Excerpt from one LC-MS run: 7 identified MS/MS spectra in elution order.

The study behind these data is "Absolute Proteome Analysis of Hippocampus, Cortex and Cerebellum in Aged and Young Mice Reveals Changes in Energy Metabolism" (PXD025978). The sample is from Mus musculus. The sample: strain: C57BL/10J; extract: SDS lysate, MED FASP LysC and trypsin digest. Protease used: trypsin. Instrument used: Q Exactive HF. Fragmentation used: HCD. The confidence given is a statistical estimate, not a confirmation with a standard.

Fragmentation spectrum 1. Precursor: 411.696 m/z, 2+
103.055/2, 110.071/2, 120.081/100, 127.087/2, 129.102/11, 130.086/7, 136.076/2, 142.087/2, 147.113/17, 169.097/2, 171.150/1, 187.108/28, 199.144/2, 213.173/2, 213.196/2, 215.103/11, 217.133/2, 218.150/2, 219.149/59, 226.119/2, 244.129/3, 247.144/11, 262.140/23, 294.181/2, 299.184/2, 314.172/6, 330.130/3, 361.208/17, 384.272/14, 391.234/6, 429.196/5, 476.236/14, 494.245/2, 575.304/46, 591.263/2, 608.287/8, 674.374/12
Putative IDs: {"DVNCPFK": 0.99}
Matched peaks: immonium F at 120.081, y1-H2O+ at 129.102, y1-NH3+ at 130.086, y1+ at 147.113, a2+ at 187.108, b2+ at 215.103, y2+ at 294.181, y3+ at 391.234, y4-H2O+ at 476.236, y4+ at 494.245, y5-NH3+ at 591.263, y5+ at 608.287

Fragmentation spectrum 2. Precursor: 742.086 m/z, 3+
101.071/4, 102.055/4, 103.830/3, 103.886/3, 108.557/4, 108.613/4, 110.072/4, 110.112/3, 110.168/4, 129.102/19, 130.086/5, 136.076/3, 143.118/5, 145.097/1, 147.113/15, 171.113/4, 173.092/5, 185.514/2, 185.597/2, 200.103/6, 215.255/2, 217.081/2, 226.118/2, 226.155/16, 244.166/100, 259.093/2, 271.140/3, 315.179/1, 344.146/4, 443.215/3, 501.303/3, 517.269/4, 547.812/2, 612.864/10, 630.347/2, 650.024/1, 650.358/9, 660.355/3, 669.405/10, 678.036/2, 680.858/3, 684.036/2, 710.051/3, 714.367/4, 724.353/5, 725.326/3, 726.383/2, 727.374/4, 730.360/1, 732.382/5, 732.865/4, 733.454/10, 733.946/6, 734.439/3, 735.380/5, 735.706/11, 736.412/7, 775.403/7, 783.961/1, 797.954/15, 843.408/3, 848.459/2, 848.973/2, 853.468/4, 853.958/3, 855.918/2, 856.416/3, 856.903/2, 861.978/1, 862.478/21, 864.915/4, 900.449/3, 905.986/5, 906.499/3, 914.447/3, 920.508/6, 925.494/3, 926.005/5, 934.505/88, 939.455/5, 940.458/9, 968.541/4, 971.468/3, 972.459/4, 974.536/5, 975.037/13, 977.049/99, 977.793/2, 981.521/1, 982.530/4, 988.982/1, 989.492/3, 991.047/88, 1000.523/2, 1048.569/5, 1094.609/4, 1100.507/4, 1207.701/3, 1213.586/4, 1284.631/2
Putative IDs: {"SARIARNTQIIIQEESGIPK": 0.90}
Matched peaks: immonium Q at 101.071, immonium E at 102.055, y1-H2O+ at 129.102, y1-NH3+ at 130.086, internal-GI-CO at 143.118, y1+ at 147.113, internal-GI at 171.113, internal-ES at 217.081, y2-H2O+ at 226.155, y2+ at 244.166, internal-EE at 259.093, b3+ at 315.179, y5+ at 501.303, b10-NH3++ at 547.812, b11++ at 612.864, y6+ at 630.347, b12++ at 669.405, p-NH3+++ at 736.412, b14++ at 797.954, b8-NH3+ at 853.468, b15-NH3++ at 853.958, b15++ at 862.478, b16++ at 905.986, b17-H2O++ at 925.494, b17++ at 934.505, b9-NH3+ at 981.521, y9-H2O+ at 982.530, b18++ at 991.047, y9+ at 1000.523, b10-NH3+ at 1094.609, b11-NH3+ at 1207.701

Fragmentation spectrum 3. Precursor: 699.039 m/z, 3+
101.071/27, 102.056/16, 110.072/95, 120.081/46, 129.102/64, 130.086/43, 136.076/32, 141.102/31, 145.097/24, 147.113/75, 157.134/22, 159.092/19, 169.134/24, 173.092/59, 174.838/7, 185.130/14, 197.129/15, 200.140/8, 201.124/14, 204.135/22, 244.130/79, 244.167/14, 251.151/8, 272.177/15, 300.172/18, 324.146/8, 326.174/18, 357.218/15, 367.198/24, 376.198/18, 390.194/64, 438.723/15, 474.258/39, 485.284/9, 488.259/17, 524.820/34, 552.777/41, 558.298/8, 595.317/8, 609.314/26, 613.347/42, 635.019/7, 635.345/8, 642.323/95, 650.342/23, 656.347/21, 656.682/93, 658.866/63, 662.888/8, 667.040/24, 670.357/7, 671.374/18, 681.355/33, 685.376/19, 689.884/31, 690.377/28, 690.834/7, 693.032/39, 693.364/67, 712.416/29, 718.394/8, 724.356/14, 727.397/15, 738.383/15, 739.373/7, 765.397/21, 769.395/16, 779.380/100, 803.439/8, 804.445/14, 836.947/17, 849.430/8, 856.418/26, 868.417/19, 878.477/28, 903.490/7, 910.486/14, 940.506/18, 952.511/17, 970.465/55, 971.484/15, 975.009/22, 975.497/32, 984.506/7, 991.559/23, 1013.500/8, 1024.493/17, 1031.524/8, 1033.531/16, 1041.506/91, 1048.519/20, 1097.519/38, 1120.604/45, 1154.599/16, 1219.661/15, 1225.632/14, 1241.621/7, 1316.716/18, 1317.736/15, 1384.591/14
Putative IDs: {"RLEAGDHPVELLARDFEK": 0.99}
Matched peaks: immonium E at 102.056, immonium H at 110.072, immonium F at 120.081, y1-H2O+ at 129.102, y1-NH3+ at 130.086, y1+ at 147.113, internal-PVE at 326.174, b7++ at 390.194, b8++ at 438.723, b9++ at 488.259, b10++ at 552.777, b11++ at 609.314, b6+ at 642.323, y11-NH3++ at 650.342, y11++ at 658.866, p-H2O+++ at 693.032, p-NH3+++ at 693.364, y12-H2O++ at 718.394, y12++ at 727.397, y6+ at 765.397, b7+ at 779.380, b15++ at 836.947, y7+ at 878.477, b16++ at 910.486, b17++ at 975.009, b9+ at 975.497, y8+ at 991.559, y9+ at 1120.604, y10+ at 1219.661, y11+ at 1316.716
Likely also present: TAAIANSMNYLTK, charge 2, m/z 699.36; its peaks: b2+ at 173.092, b3+ at 244.130, y6+ at 769.395, y8+ at 970.465, y9+ at 1041.506, y11+ at 1225.632

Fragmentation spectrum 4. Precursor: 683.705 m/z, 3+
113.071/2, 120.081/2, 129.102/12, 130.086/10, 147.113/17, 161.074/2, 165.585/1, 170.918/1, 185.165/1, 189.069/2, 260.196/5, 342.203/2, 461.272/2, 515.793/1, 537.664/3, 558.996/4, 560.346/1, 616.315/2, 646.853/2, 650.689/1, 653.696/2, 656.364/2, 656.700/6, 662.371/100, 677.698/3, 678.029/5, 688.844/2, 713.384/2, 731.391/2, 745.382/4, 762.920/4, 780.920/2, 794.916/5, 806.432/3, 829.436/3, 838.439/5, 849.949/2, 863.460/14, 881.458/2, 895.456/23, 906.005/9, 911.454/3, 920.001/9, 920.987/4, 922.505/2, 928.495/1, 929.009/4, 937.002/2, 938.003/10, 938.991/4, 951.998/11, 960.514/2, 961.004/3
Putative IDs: {"GMADRIISM[Oxidation]RTQLVSNLK": 0.90}
Matched peaks: y1-H2O+ at 129.102, y1-NH3+ at 130.086, y1+ at 147.113, a2+ at 161.074, b2+ at 189.069, y2+ at 260.196, y4+ at 461.272, y5+ at 560.346, y11++ at 646.853, p-CH4SO+++ at 662.371, p-H2O+++ at 677.698, p-NH3+++ at 678.029, b12++ at 688.844, b13++ at 745.382, b14++ at 794.916, b15-H2O++ at 829.436, b15++ at 838.439, b16++ at 895.456, y16-NH3++ at 922.505, b17++ at 951.998

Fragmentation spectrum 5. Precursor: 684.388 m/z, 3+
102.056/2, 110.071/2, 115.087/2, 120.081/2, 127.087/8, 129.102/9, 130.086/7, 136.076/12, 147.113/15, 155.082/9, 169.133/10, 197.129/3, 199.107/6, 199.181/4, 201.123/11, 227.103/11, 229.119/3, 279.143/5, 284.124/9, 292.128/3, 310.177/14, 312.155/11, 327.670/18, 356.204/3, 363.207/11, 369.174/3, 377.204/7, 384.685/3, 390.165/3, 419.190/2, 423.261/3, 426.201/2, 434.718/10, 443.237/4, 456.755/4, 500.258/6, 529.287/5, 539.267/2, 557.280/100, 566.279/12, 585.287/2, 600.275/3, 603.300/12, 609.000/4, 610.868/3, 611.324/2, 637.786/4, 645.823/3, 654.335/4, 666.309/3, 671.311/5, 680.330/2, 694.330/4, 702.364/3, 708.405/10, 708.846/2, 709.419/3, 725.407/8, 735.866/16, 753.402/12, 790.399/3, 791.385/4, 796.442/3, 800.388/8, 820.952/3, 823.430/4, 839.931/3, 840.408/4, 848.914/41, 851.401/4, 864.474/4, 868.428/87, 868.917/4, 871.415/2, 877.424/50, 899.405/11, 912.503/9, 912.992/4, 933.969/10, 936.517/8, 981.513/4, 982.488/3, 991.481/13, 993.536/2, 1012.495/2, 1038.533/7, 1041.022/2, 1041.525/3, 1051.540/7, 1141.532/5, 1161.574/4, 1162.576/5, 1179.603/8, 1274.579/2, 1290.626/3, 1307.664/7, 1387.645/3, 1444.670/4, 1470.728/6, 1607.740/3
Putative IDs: {"ILPSYQEPHLPRQVFVK": 0.90}
Matched peaks: immonium E at 102.056, immonium H at 110.071, immonium F at 120.081, y1-H2O+ at 129.102, y1-NH3+ at 130.086, immonium Y at 136.076, y1+ at 147.113, y3++ at 197.129, a2+ at 199.181, y15+++ at 609.000, y10++ at 610.868, y13++ at 820.952, y14++ at 864.474, y15++ at 912.992

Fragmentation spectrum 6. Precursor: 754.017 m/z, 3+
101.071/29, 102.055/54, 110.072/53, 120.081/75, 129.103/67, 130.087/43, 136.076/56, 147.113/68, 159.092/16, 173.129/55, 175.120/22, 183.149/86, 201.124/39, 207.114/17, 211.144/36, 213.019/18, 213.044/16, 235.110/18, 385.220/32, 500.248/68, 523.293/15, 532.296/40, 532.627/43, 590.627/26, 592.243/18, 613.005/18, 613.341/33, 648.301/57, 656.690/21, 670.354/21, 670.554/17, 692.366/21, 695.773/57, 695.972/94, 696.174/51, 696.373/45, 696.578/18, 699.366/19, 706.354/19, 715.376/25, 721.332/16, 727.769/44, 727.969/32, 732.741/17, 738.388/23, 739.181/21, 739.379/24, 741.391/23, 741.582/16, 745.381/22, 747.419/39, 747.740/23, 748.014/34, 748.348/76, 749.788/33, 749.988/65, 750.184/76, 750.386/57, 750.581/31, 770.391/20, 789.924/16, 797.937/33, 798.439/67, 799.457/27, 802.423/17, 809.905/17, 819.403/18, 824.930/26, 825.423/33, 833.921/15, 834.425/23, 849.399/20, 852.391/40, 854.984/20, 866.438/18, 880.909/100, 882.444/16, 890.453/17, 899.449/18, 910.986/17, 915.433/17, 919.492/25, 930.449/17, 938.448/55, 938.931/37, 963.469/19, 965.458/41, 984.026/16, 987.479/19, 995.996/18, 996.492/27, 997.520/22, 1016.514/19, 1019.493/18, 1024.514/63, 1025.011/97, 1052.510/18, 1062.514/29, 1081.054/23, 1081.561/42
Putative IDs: {"RIDDGHRLCNDLMSCVQER": 0.90}
Matched peaks: immonium Q at 101.071, immonium E at 102.055, immonium H at 110.072, y1+ at 175.120, b3+ at 385.220, b4+ at 500.248, b11++ at 648.301, y6+ at 721.332, p-H2O+++ at 748.014, p-NH3+++ at 748.348, y14++ at 852.391, y15++ at 880.909, y8+ at 965.458

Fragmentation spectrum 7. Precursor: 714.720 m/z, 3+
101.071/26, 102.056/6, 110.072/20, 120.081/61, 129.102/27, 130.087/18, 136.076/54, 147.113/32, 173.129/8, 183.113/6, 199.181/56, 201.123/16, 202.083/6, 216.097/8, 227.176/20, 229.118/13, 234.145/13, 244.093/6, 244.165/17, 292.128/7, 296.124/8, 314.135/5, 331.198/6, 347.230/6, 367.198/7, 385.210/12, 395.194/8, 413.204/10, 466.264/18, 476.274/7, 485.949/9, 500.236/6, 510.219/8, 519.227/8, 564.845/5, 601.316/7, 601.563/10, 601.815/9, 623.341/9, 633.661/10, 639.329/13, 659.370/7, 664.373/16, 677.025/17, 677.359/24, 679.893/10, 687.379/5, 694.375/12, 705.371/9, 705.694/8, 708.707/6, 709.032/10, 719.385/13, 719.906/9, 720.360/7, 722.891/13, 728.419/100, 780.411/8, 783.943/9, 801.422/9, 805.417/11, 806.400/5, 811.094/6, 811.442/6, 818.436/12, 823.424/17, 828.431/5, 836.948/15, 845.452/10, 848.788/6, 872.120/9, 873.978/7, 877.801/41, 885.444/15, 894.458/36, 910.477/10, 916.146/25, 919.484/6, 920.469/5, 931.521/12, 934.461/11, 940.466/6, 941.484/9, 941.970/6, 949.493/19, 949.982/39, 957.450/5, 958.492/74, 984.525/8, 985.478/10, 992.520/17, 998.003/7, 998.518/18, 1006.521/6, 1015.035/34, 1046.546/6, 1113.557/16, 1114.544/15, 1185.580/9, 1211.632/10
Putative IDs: {"ILQDIDRELDLVERESAK": 0.99}
Matched peaks: immonium Q at 101.071, immonium E at 102.056, y1-H2O+ at 129.102, y1-NH3+ at 130.087, y1+ at 147.113, a2+ at 199.181, y2-NH3+ at 201.123, b2+ at 227.176, y8++ at 466.264, y16+++ at 639.329, y17+++ at 677.025, y17+++ M+1 at 677.359, p-H2O+++ at 708.707, y12++ at 722.891, y13++ at 780.411, y7-NH3+ at 801.422, y7+ at 818.436, y14-NH3++ at 828.431, y14++ at 836.948, y15-H2O++ at 885.444, y15++ at 894.458, b15-H2O++ at 910.477, b15++ at 919.484, y8+ at 931.521, y16-H2O++ at 949.493, y16-NH3++ at 949.982, y16++ at 958.492, b17++ at 998.518, y17-NH3++ at 1006.521, y17++ at 1015.035, y9+ at 1046.546, b10+ at 1211.632